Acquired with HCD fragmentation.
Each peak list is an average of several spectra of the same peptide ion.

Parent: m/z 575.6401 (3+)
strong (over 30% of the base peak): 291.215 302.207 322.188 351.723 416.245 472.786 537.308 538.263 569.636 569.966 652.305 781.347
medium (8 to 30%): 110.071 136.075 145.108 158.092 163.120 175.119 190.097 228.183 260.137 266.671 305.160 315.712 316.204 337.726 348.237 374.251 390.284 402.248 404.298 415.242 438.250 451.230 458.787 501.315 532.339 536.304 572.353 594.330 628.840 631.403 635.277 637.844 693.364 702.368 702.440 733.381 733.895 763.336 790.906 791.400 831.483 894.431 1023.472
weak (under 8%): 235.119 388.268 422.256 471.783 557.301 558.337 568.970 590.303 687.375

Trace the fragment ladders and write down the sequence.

With m/z 575.6401 and charge 3+, the precursor has a neutral mass of 1723.898 Da.

Series: y; read from: C-terminus; start: water plus a proton (19.018):
y1 175.119: +156.101 = R
y2 322.188: +147.069 = F
y3 451.230: +129.042 = E
y4 538.263: +87.033 = S
y5 652.305: +114.042 = N
y6 781.347: +129.042 = E
y7 894.431: +113.084 = L/I
y8 1023.472: +129.041 = E
Delta (MH+ - last y): 701.43 = a gap, not read here

Stepping through the b ions from the N-terminus, beginning from a proton (1.007):
b1 260.137: +259.130 = D with the terminal +144.10
b2 532.339: +272.202 = K(+144.10)
b3 631.403: +99.064 = V
b4 702.440: +71.037 = A
b5 831.483: +129.043 = E

Sequence matched: (itraq4)-DK(itraq4)VAELENSEFR (theoretical mass 1723.898 Da). These steps cannot tell L from I.

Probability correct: 99%
Explained peaks: {"145.108": "intact tag", "158.092": "y_1-17", "175.119": "y_1", "260.137": "b_1", "266.671": "b_2^2", "305.160": "y_2-17", "316.204": "b_3^2", "322.188": "y_2", "351.723": "b_4^2", "416.245": "b_5^2", "451.230": "y_3", "472.786": "b_6^2", "532.339": "b_2", "537.308": "b_7^2", "538.263": "y_4", "569.636": "precursor-18^3", "569.966": "precursor-17^3", "572.353": "internal-K(itraq4)VAE", "594.330": "b_8^2", "628.840": "b_9-18^2", "631.403": "b_3", "635.277": "y_5-17", "637.844": "b_9^2", "652.305": "y_5", "693.364": "b_10-18^2", "702.368": "b_10^2", "702.440": "b_4", "763.336": "y_6-18", "781.347": "y_6", "831.483": "b_5", "894.431": "y_7", "1023.472": "y_8"}